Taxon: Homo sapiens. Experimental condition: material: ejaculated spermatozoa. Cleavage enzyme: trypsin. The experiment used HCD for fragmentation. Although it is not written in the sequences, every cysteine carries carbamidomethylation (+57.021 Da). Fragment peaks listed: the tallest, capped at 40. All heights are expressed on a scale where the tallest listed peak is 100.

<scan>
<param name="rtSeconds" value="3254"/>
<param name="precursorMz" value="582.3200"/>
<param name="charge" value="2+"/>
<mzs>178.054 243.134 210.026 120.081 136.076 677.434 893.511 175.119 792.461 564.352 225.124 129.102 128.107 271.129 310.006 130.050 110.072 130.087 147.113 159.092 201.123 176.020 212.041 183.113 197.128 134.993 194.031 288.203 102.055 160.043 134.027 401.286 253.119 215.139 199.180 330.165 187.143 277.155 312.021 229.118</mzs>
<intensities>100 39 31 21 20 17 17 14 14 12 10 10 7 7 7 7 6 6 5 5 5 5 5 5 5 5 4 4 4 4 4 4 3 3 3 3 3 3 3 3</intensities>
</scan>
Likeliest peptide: (+42.01)-DLTDIYLLR
Match confidence: 0.99
Calculated monoisotopic mass: 1162.6234 Da | Precursor error: +1.8 ppm | Share of listed intensity explained: 37% | From protein: Leucine-rich repeat-containing protein 23 (LRRC23, Q53EV4) | Residues: 80-88 | Residues whose order the peaks leave open: D1-L2
Identified fragments: 130.05 = a1, 136.08 = immonium Y, 175.12 = y1, 243.13 = a2, 253.12 = b2-18, 271.13 = b2, 288.20 = y2, 330.17 = int(LTD), 401.29 = y3, 564.35 = y4, 677.43 = y5, 792.46 = y6, 893.51 = y7